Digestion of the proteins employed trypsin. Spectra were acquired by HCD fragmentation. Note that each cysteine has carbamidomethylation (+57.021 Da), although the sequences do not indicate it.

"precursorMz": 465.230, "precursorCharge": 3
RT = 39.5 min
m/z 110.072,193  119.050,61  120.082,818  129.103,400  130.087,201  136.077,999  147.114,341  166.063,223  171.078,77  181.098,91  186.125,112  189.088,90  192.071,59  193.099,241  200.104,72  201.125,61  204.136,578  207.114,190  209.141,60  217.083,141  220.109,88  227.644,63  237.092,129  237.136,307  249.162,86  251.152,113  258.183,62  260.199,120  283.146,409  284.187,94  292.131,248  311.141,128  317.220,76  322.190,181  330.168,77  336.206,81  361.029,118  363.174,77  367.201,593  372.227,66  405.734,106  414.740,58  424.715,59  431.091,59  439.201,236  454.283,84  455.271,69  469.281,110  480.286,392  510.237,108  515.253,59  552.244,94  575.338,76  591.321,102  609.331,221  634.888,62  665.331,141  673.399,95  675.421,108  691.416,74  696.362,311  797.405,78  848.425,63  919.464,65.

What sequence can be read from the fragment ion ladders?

Precursor m/z 465.230 at 3+ works out to 1392.668 Da neutral mass.

The y-ion series, read from the C-terminus, with a start of 19.018 (water plus a proton):
y1 147.114: +128.096 = K
y2 204.136: +57.022 = G
y3 367.201: +163.065 = Y
y4 480.286: +113.085 = L/I
y5 609.331: +129.045 = E
y6 696.362: +87.031 = S
y7 797.405: +101.043 = T
MH+ minus the last y ion: 596.27 = an unassigned stretch

The b series is read from the N-terminus and starts from a proton (1.007):
b2 311.141: +310.134 = possibly F + Y
b3 439.201: +128.060 = Q
b4 510.237: +71.036 = A

Between the cleavages of b 510.237 and y 797.405, by the precursor mass: 87.04 = S

The steps fix {310.134}QASTSELYGK, where a mass stands for residues that they leave open. Any L could be I.

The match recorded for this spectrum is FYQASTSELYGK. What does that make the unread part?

310.134 = FY (calculated 310.132)
The peptide's calculated mass is 1392.656 Da.

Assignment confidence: 99%
Assignments: 136.08 = imm. Y; 120.08 = imm. F; 367.20 = y(3); 204.14 = y(2); 283.15 = a(2); 129.10 = y(1)-H2O; 480.29 = y(4); 147.11 = y(1); 696.36 = y(6); 292.13 = int. YQ; 439.20 = b(3); 609.33 = y(5); 130.09 = y(1)-NH3; 217.08 = int. SE; 311.14 = b(2); 186.13 = y(2)-H2O; 510.24 = b(4); 591.32 = y(5)-H2O; 189.09 = int. ST; 797.41 = y(7); 171.08 = int. ST-H2O; 330.17 = int. SEL; 200.10 = int. QA